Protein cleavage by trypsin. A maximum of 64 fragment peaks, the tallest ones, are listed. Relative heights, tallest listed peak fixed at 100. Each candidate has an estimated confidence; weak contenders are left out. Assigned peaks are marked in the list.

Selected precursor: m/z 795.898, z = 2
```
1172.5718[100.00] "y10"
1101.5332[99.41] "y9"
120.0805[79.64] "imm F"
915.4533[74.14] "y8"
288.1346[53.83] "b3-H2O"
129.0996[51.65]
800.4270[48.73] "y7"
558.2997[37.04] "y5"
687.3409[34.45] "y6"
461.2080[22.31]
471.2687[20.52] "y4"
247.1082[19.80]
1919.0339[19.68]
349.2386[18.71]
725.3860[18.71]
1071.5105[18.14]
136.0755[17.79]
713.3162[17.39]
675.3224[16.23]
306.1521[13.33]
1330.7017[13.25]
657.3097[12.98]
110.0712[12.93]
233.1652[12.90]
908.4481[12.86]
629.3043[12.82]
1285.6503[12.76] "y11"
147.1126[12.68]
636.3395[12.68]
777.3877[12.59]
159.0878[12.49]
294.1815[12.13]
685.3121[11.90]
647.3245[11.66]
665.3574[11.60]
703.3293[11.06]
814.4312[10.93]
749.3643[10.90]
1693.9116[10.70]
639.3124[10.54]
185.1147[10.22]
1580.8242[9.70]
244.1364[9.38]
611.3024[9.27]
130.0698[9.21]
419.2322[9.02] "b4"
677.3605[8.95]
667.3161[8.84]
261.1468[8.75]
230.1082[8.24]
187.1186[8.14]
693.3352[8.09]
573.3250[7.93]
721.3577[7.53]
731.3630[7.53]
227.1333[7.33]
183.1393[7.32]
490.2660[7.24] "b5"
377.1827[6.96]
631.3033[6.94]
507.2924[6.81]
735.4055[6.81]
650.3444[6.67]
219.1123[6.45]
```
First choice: GTFIAWDLESPAQR (prob. 0.99)
Formula: C72H107N19O22 | Monoisotopic mass: 1589.7838 Da | Explained intensity: 47% | Residues the ladder does not order: G1-F3, P11-R14